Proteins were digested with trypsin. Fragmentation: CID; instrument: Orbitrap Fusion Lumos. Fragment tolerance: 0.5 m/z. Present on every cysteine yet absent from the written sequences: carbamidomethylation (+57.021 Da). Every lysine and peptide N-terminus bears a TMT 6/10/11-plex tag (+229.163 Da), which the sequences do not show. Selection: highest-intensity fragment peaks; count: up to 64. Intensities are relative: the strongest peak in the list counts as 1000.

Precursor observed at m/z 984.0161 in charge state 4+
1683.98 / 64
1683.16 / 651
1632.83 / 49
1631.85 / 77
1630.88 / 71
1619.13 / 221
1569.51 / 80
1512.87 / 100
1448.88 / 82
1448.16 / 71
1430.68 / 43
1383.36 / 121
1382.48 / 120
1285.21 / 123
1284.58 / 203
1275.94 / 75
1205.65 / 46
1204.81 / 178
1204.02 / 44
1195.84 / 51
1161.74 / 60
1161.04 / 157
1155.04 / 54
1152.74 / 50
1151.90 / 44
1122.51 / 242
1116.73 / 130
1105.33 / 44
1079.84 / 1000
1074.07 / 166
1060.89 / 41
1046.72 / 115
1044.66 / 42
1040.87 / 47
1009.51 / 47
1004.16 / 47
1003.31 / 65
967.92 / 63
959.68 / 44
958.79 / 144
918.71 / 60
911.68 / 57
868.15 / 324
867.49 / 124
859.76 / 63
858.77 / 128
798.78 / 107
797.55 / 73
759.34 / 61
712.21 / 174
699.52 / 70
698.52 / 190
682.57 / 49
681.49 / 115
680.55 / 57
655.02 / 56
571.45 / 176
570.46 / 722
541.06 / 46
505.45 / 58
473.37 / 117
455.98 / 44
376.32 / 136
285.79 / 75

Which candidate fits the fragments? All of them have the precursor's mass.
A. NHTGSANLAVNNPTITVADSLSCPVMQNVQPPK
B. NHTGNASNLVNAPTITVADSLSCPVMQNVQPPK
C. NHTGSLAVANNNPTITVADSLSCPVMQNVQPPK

Final answer: C, NHTGSLAVANNNPTITVADSLSCPVMQNVQPPK. Matched fragment ions of the b and y series: 19 for A, 18 for B and 22 for C.

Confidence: almost certain
Peak assignments:
- y3^2, 285.79
- y1, 376.32
- b7^2, 455.98
- y2, 473.37
- b8^2, 505.45
- b9^2, 541.06
- y3, 570.46
- y3+i, 571.45
- b11^2, 655.02
- y4-H2O, 680.55
- y4-NH3, 681.49
- y4-NH3+i, 682.57
- y4, 698.52
- y4+i, 699.52
- b12^2, 712.21
- y5, 797.55
- b15^2, 867.49
- y6, 911.68
- b17-H2O^2, 958.79
- b17^2, 967.92
- b18^2, 1003.31
- b8, 1009.51
- b19^2, 1060.89
- y8-H2O, 1152.74
- b21^2, 1161.04
- b23^2, 1284.58
- b25^2, 1382.48